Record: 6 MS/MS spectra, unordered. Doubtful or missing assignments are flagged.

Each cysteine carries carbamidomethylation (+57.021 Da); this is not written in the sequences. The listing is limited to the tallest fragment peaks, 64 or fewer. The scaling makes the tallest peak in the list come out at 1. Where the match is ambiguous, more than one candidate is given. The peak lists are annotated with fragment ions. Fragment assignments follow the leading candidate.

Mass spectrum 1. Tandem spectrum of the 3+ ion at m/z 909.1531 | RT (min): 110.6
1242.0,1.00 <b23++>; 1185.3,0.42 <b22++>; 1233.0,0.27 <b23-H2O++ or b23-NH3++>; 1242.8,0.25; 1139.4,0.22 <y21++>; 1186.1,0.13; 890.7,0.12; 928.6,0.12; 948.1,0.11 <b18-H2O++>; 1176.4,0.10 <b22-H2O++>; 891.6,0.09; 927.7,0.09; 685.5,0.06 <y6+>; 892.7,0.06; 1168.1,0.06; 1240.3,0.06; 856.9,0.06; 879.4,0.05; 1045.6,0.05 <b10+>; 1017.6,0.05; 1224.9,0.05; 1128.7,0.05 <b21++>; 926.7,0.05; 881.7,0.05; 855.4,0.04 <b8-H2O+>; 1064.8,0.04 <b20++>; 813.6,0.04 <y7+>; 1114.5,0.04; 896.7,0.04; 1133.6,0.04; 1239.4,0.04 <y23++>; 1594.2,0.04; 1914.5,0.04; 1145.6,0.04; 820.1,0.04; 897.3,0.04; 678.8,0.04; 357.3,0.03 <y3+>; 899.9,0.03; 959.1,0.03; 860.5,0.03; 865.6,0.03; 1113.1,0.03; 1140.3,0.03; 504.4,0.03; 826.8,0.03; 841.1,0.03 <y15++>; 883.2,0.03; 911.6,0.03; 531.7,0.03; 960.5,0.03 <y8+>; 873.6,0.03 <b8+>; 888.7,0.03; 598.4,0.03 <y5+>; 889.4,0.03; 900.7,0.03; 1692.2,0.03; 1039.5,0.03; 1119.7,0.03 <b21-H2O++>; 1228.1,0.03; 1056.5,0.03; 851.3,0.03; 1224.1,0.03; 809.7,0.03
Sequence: TFTVPVVEATSSFNLATFQSQLIPK
Assignment confidence: 0.90
Calculated mass: 2724.4374 Da
Error: +0.0 ppm
Bond coverage: 11 of 24
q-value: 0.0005
From protein: SH2 domain-containing protein 3C (Sh2d3c, Q9QZS8)

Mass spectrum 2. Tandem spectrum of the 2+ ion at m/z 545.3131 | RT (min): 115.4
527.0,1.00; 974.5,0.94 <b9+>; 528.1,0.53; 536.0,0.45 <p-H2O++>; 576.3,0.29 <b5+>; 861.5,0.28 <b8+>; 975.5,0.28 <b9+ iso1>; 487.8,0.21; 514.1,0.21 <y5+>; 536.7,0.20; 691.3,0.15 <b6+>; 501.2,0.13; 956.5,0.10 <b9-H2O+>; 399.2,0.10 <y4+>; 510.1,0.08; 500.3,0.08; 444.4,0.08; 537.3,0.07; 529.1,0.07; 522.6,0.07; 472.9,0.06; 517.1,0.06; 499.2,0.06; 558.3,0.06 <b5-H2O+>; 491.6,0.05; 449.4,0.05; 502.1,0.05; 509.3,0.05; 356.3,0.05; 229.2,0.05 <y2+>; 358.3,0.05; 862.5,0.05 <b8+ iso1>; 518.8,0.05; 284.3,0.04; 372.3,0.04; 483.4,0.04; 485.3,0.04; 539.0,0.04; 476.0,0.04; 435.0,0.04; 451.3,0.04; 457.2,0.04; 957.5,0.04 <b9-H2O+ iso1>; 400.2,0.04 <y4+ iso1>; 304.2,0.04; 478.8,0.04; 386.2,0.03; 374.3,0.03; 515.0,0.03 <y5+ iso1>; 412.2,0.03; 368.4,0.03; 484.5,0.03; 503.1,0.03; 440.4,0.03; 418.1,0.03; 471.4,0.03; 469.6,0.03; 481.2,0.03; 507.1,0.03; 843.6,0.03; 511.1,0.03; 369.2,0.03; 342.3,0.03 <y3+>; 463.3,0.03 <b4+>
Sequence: FTTLLDGLLP
Assignment confidence: 0.99
Calculated mass: 1088.6118 Da
Error: -0.1 ppm
Bond coverage: 6 of 9
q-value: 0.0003
From protein: Embryonal Fyn-associated substrate (Efs, Q64355)

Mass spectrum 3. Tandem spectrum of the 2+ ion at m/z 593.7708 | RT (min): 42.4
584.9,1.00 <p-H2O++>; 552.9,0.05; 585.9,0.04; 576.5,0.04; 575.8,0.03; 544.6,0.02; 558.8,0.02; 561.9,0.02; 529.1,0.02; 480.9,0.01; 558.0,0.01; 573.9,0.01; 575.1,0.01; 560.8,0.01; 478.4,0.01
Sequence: EPECIHVM[+15.9949]R
Assignment confidence: 0.90
Calculated mass: 1185.5271 Da
Error: -0.0 ppm
Bond coverage: 0 of 8
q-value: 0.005
From protein: Heat shock 70 kDa protein 12A (Hspa12a, Q8K0U4)

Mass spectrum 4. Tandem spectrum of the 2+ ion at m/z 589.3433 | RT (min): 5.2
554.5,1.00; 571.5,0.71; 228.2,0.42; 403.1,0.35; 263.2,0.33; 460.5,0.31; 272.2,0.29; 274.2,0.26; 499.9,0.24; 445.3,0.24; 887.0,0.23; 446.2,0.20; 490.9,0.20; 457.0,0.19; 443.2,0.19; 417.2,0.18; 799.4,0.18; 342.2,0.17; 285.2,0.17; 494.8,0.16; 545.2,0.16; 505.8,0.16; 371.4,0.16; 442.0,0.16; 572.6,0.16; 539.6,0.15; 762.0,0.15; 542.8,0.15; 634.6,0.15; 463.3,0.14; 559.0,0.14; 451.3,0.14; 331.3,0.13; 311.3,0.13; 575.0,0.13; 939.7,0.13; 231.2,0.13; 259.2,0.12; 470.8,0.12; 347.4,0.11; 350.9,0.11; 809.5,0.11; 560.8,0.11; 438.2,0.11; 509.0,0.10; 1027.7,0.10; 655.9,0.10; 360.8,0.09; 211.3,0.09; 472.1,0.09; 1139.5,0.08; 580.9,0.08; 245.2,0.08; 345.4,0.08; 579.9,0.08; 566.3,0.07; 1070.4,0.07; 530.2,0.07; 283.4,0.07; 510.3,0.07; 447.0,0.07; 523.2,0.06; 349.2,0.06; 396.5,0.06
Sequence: unassigned

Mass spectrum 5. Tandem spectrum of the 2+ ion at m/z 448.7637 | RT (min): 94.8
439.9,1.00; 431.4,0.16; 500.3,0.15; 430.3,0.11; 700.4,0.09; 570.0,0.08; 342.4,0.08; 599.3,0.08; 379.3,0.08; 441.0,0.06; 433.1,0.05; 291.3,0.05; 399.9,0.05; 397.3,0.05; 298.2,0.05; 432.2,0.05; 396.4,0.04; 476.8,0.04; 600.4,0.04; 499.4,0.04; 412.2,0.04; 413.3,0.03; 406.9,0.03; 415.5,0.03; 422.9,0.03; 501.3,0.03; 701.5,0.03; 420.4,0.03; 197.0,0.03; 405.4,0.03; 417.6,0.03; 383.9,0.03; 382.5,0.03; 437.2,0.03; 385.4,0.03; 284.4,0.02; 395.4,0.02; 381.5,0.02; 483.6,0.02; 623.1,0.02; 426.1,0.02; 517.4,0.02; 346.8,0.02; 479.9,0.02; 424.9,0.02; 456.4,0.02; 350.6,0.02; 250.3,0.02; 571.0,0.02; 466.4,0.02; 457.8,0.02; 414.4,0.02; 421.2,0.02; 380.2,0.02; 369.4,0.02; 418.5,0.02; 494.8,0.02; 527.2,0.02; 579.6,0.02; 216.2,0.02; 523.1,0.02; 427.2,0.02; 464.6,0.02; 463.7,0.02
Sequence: unassigned

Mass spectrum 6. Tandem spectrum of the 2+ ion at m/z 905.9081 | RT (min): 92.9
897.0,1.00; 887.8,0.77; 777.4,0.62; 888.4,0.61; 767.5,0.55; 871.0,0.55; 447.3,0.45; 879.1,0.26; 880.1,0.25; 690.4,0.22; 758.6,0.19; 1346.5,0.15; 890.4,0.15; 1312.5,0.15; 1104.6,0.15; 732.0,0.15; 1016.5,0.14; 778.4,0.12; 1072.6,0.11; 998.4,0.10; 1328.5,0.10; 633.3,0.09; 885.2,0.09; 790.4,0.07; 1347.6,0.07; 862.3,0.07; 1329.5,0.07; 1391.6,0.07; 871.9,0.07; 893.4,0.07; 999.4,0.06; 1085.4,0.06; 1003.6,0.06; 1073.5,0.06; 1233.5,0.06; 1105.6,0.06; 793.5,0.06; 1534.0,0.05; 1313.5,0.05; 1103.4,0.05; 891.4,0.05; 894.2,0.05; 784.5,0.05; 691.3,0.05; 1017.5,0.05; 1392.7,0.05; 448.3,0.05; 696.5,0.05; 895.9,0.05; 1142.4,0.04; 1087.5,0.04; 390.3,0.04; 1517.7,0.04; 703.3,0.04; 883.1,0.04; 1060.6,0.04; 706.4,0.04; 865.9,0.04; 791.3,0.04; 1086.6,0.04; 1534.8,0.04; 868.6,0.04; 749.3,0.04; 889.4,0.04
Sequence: no confident match

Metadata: The sample under study is from Mus musculus. Protease: trypsin. Run on LTQ Orbitrap Velos, fragmented with CID. Low-resolution MS/MS; allow 0.5 m/z on fragment masses.